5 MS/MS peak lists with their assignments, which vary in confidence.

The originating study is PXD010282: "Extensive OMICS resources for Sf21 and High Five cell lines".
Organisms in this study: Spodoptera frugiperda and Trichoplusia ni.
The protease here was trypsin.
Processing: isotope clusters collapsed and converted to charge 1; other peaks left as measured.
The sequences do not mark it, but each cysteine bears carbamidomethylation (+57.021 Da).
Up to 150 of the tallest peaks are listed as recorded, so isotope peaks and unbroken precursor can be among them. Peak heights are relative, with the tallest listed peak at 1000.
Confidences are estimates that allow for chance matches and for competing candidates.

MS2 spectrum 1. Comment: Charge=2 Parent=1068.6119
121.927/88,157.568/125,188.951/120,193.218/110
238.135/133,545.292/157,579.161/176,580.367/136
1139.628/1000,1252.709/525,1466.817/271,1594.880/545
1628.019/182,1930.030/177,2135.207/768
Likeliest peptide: KISNVQTIIPALELANQQR
ID confidence: low
Peaks accounted for: 1139.628 y_10+ | 1252.709 y_11+ | 1466.817 y_13+ | 1594.880 y_14+

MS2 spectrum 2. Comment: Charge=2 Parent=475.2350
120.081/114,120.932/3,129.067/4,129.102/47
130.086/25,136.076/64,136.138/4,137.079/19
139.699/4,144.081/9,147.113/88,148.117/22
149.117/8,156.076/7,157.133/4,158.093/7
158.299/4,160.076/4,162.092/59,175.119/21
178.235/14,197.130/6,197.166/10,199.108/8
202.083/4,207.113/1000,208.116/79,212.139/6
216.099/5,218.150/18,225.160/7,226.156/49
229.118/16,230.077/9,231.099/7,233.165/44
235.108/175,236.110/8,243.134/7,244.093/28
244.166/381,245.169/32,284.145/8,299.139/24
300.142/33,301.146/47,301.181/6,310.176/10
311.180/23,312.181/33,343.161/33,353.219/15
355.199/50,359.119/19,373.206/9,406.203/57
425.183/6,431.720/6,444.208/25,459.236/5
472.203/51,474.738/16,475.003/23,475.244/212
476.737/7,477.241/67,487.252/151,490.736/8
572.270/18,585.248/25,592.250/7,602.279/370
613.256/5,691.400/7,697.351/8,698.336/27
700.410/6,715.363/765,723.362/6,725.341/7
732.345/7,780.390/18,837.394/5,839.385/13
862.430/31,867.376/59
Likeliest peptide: SFIDNEPK
ID confidence: very high
Modifications: none
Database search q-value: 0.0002
Peaks accounted for: 120.081 imm(F) | 129.102 y_1-H2O+ | 130.086 y_1-NH3+ | 147.113 y_1+ | 148.117 y_1+ iso1 | 202.083 int(DN-CO) | 207.113 a_2+ | 208.116 a_2+ iso1 | 216.099 int(NE-CO) | 226.156 y_2-H2O+ | 229.118 int(ID) | 230.077 int(DN) | 235.108 b_2+ | 236.110 b_2+ iso1 | 244.093 int(NE) | 244.166 y_2+ | 245.169 y_2+ iso1 | 343.161 int(IDN) | 355.199 y_3-H2O+ | 359.119 int(DNE) | 373.206 y_3+ | 431.720 y_7++ | 472.203 int(IDNE) | 487.252 y_4+ | 585.248 y_5-NH3+ | 602.279 y_5+ | 697.351 y_6-H2O+ | 698.336 y_6-NH3+ | 715.363 y_6+ | 862.430 y_7+

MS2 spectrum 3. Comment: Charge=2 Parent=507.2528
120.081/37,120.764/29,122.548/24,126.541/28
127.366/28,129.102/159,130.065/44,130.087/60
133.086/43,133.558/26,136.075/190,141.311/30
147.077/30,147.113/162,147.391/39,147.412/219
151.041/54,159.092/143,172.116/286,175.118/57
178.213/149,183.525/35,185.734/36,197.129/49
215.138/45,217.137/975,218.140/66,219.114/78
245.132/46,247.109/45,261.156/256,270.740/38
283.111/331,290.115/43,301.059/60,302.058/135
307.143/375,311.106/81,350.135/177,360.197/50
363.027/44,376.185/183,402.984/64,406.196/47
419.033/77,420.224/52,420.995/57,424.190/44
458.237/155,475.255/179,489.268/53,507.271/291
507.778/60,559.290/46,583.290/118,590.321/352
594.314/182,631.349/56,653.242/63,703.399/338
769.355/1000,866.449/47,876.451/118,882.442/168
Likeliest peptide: M(+15.99)YLTLDGGK
ID confidence: very high
Modifications: oxidation on M1
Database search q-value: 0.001
Peaks accounted for: 129.102 y_1-H2O+ | 130.087 y_1-NH3+ | 136.075 imm(Y) | 147.113 y_1+ | 247.109 b_2-CH4SO+ | 261.156 y_3+ | 283.111 a_2+ | 311.106 b_2+ | 376.185 y_4+ | 424.190 b_3+ | 475.255 p-CH4SO++ | 489.268 y_5+ | 590.321 y_6+ | 703.399 y_7+

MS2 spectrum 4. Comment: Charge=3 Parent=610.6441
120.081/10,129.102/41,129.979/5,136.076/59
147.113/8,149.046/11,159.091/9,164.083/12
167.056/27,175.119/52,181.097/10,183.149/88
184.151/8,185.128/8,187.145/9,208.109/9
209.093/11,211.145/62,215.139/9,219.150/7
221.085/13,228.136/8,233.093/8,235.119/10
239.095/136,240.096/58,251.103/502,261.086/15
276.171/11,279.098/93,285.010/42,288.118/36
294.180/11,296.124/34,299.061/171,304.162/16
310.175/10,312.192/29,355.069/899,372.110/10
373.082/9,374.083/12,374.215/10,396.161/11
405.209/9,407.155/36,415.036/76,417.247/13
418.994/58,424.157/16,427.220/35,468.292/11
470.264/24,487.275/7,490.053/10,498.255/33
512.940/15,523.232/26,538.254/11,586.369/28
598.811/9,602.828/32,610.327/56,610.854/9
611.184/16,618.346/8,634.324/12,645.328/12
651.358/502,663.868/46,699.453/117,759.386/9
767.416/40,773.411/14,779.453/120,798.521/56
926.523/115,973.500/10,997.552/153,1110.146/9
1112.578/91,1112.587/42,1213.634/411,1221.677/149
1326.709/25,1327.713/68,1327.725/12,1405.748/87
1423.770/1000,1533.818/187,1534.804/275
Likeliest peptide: DYQPLTDAFKPHIER
ID confidence: very high
Modifications: none
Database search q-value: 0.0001
Peaks accounted for: 120.081 imm(F) | 136.076 imm(Y) | 175.119 y_1+ | 183.149 int(PL-CO) | 184.151 int(PL-CO) iso1 | 187.145 int(LT-CO) | 211.145 int(PL) | 215.139 int(LT) | 235.119 int(PH) | 251.103 a_2+ | 261.086 b_2-H2O+ | 276.171 int(FK) | 279.098 b_2+ | 288.118 int(TDA) | 294.180 int(PLT-H2O) | 304.162 y_2+ | 312.192 int(PLT) | 407.155 b_3+ | 417.247 y_3+ | 427.220 int(PLTD) | 498.255 int(PLTDA) | 598.811 y_10-NH3++ | 645.328 int(PLTDAF) | 651.358 y_5+ | 663.868 y_11++ | 767.416 y_13-H2O++ | 779.453 y_6+ | 926.523 y_7+ | 997.552 y_8+ | 1112.587 y_9+ | 1213.634 y_10+ | 1326.709 y_11+ | 1405.748 y_12-H2O+ | 1423.770 y_12+ | 1533.818 y_13-H2O+ | 1534.804 y_13-NH3+

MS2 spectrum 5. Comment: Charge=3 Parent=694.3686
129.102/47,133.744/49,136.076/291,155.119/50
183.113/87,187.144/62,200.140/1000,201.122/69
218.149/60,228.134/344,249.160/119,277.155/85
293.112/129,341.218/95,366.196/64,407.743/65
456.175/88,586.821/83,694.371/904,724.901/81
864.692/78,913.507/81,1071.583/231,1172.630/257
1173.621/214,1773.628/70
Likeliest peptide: NILYEYLTGTGTHSVTLAK
ID confidence: high
Modifications: none
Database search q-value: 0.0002
Peaks accounted for: 129.102 y_1-H2O+ | 136.076 imm(Y) | 200.140 a_2+ | 201.122 y_2-NH3+ | 218.149 y_2+ | 228.134 b_2+ | 249.160 int(LY-CO) | 277.155 int(LY) | 293.112 int(YE) | 341.218 b_3+ | 456.175 int(YEY) | 586.821 y_12++ | 694.371 p+++ | 724.901 y_14++ | 913.507 y_9+ | 1071.583 y_11+ | 1172.630 y_12+